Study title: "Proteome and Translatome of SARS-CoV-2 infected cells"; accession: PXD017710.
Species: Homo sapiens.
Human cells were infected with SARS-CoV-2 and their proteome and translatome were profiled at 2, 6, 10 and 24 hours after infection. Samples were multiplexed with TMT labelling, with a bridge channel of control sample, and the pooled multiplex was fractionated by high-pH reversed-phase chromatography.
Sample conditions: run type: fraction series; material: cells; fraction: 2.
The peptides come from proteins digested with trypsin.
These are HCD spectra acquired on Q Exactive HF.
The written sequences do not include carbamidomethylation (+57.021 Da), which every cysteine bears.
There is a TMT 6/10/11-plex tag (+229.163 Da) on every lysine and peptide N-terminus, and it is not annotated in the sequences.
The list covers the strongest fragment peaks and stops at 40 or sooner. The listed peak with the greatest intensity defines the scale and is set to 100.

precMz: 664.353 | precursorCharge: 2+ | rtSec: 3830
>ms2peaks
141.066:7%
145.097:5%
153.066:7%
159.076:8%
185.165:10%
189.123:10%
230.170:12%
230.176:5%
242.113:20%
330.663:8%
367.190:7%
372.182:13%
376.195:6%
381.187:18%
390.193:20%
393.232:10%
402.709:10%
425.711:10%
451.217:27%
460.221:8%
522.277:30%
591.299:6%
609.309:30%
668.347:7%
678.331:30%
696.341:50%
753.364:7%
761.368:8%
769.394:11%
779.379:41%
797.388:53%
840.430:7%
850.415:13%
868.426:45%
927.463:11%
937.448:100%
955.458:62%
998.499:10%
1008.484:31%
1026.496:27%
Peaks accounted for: int(AS-H2O) (141.066), int(AS) (159.076), y2 (189.123), intact tag (230.170), b1 (393.232), b2 (522.277), b3-H2O (591.299), b3 (609.309), a4 (668.347), b4-H2O (678.331), b4 (696.341), a5 (769.394), b5-H2O (779.379), b5 (797.388), a6 (840.430), b6-H2O (850.415), b6 (868.426), a7 (927.463), b7-H2O (937.448), b7 (955.458), a8 (998.499), b8-H2O (1008.484), b8 (1026.496)
First choice: YESSTASALVA [secure, 99%]
Modifications: only the fixed ones; Monoisotopic mass: 1326.6870 Da; Bond coverage: 9 of 10; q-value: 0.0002; From protein: Small ribosomal subunit protein uS15 (RPS13, P62277); Location: 141-151; Protein's organism: Homo sapiens; Observed mass: 1326.691 Da; Residues the ladder does not order: V10-A11